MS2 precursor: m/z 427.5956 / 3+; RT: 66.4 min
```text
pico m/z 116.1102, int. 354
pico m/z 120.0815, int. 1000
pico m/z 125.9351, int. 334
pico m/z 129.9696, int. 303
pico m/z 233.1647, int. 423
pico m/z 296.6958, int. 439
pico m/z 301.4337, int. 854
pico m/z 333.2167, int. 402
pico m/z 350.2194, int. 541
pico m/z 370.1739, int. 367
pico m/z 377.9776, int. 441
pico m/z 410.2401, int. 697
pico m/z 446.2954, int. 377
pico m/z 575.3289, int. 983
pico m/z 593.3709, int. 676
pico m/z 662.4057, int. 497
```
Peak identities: F immonium (120.0815); y3 (333.2167); b3 (350.2194); y4 (446.2954); b6 (575.3289); y5 (593.3709)
Match: VHIPGAIFLSVK
Confidence: 90%
PTMs: none
Molecular formula: C62H101N15O14
Calculated monoisotopic mass: 1279.7652 Da
Intensity explained: 46%
Bonds covered: 5 of 11
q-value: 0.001
Species: Danio rerio
Neutral mass: 1279.765 Da
Residues the ladder does not order: V1-I3, P4-A6, S10-K12

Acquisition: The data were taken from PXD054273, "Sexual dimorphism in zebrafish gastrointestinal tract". The sample analysed here came from Danio rerio. Conditions of this sample: material: gastrointestinal tract. For digestion, trypsin was used. Peptides were fragmented with HCD and the spectra were recorded on Q Exactive HF.